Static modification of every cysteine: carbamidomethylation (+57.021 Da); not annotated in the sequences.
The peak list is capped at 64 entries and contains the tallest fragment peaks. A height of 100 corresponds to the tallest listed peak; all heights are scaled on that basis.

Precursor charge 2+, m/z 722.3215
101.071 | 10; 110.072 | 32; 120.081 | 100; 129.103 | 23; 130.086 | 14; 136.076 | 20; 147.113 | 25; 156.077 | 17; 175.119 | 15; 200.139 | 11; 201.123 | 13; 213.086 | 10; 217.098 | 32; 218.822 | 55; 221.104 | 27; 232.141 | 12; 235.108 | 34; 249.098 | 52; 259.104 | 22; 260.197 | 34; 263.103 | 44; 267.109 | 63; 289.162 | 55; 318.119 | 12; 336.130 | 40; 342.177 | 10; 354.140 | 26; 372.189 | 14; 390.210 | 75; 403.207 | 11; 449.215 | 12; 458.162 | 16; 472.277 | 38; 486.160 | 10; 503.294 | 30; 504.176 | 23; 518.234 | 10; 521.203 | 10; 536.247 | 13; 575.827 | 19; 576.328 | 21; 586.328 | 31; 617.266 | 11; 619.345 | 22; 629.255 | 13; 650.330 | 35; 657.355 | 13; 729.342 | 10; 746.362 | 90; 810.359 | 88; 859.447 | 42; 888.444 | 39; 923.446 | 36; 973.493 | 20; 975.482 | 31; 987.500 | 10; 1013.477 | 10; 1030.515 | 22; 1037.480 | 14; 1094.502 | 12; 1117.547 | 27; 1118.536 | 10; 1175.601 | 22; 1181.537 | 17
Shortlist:
1) FDSGNLCM[+15.9949]ITGGR (very high)
Modifications: oxidation on M8 | Elemental formula: C58H94N18O21S2 | Monoisotopic mass: 1442.6282 Da | Mass error: +0.1 ppm | Intensity explained: 50% | Backbone bonds with an ion: 11 of 12 | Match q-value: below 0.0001 | Organism: Drosophila melanogaster | Observed mass: 1442.628 Da | Order not fixed by the main ion series: F1-D2
Identified fragments: 120.081 [F immonium], 175.119 [y1], 232.141 [y2], 235.108 [a2], 259.104 [int. SGN], 263.103 [b2], 289.162 [y3], 372.189 [int. SGNL], 390.210 [y4], 503.294 [y5], 504.176 [b5-17], 521.203 [b5], 586.328 [y6-64], 650.330 [y6], 746.362 [y7-64], 810.359 [y7], 859.447 [y8-64], 923.446 [y8], 973.493 [y9-64], 1030.515 [y10-64], 1037.480 [y9], 1094.502 [y10], 1117.547 [y11-64], 1181.537 [y11]

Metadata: The sample originates from Drosophila melanogaster. Sample conditions: material: flight muscle. The proteins underwent trypsin digestion. These are HCD spectra acquired on Q Exactive HF.